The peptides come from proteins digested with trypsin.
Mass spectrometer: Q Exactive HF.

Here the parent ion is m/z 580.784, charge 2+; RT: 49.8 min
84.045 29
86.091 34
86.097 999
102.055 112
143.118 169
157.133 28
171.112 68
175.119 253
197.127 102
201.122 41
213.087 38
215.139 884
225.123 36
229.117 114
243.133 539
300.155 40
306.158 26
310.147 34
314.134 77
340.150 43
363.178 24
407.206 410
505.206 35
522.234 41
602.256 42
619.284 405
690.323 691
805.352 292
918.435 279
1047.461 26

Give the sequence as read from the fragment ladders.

The precursor m/z of 580.784 at charge 2+ translates to a neutral mass of 1159.553 Da.

Starting from water plus a proton (19.018), the y series reads from the C-terminus:
y1 175.119: +156.101 = R
y2 306.158: +131.039 = M
y3 407.206: +101.048 = T
y4 522.234: +115.028 = D
y5 619.284: +97.050 = P
y6 690.323: +71.039 = A
y7 805.352: +115.029 = D
y8 918.435: +113.083 = L/I
From the end of the y ladder to the whole peptide (MH+): 242.13 = possibly E + L/I, or K + N

Together the steps give <242.13>LDAPDTMR, with each open stretch written as its mass. Read L as L or I.

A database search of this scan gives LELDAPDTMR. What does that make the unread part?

LE weighs 242.127, for the gap of 242.13.
Total: 1159.554 Da calculated, 1159.553 Da from the precursor.

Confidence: 99%
Peak assignments:
mz,ion
84.05,imm E-H2O
86.10,imm L/I
102.06,imm E
175.12,y1
201.12,int. LD-CO
213.09,int. PD
215.14,a2
225.12,b2-H2O
229.12,int. LD
243.13,b2
300.16,int. LDA
306.16,y2
310.15,y5 2+
314.13,int. PDT
407.21,y3
505.21,y4-NH3
522.23,y4
602.26,y5-NH3
619.28,y5
690.32,y6
805.35,y7
918.44,y8